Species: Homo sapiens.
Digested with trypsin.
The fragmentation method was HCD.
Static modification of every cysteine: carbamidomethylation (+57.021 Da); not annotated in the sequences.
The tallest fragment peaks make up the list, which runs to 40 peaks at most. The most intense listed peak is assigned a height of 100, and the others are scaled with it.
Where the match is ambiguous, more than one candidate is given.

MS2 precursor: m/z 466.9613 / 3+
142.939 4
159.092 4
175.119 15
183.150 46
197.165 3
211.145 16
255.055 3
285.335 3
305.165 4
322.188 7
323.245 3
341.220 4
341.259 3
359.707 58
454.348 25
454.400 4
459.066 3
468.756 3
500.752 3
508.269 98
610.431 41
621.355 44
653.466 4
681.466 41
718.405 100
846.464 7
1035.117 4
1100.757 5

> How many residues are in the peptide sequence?
12 amino acid residues.

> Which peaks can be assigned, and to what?
175.119	y1 +R
322.188	y2 +F
508.269	y3 +W
621.355	y4 +I
718.405	y5 +P
359.707	y5++
846.464	y7 +GA
341.259	b3 +KVL
610.431	b6 +IVG
681.466	b7 +A
305.165	y2-NH3
211.145	b2-NH3
323.245	b3-H2O
341.220	int IVGA
159.092	imm. W

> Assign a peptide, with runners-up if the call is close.
1. KVLIVGAPIWFR [very high]

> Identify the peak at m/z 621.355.
The signal at m/z 621.355 corresponds to y4, namely the last 4 residues (IWFR), charge 1+.